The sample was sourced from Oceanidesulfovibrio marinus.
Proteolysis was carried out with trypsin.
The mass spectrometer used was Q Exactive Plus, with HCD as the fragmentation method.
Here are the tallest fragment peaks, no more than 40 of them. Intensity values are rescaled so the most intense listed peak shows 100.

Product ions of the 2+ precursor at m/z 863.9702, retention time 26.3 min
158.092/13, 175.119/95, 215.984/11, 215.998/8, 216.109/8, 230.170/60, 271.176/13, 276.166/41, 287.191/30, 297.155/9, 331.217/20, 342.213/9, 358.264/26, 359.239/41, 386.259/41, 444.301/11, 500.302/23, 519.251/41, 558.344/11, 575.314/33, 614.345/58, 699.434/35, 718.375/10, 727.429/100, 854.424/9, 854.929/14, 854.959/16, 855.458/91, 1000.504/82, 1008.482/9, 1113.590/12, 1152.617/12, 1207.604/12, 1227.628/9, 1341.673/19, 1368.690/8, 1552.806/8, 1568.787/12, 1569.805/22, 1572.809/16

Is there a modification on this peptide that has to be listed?
Yes, the peptide bears a TMT 6/10/11-plex tag on the N-terminus.

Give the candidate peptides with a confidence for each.
(tmt)-GVNNLPAQESEALR - very high, 99%

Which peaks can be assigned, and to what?
m/z 175.119: y1
m/z 359.239: y3
m/z 575.314: y5
m/z 1000.504: y9
m/z 1113.590: y10
m/z 1227.628: y11
m/z 1341.673: y12
m/z 287.191: b1
m/z 386.259: b2
m/z 500.302: b3
m/z 614.345: b4
m/z 727.429: b5
m/z 1152.617: b9
m/z 1368.690: b11
m/z 1552.806: b13
m/z 158.092: y1-NH3
m/z 271.176: y2-NH3
m/z 342.213: y3-NH3
m/z 358.264: a2
m/z 699.434: a5
m/z 854.959: precursor-H2O^2+
m/z 855.458: precursor-NH3^2+
m/z 297.155: internal PAQ
m/z 230.170: tag ion

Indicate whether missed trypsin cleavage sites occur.
No site was missed.

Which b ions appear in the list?
b1, b2, b3, b4, b5, b9, b11 and b13.